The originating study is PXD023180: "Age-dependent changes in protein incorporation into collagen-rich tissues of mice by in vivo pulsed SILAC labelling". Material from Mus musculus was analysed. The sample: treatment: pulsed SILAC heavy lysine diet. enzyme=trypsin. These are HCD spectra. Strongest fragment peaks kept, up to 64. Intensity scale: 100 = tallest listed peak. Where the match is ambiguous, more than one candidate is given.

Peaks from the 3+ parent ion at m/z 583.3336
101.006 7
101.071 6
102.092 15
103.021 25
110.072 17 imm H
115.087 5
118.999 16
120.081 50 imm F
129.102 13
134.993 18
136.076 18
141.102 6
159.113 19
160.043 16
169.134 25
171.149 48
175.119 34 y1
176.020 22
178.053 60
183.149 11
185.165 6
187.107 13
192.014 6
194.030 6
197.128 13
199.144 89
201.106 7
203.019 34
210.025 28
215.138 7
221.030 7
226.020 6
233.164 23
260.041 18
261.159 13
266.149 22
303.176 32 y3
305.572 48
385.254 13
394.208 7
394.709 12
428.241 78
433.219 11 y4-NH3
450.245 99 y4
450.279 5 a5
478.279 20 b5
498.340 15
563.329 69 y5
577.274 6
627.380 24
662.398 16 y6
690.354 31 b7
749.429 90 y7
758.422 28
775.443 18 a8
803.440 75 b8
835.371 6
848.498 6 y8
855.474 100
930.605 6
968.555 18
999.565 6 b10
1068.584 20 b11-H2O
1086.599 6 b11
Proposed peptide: IGGLHPDIPVSVIFGAR (secure, 99%)
Explained intensity: 38%
Backbone bonds with an ion: 10 of 16
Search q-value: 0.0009
From protein: 1-acylglycerol-3-phosphate O-acyltransferase ABHD5 (Abhd5, Q9DBL9)
Observed mass: 1746.979 Da
Order not shown by the fragments: I1-H5, P6-D7, G15-A16
Likely interfering peptide: VVLPMELPIR (2+, m/z 583.85): b2 199.144, y3 385.254, y4 498.340, y5 627.380, y6 758.422, y7 855.474, y8 968.555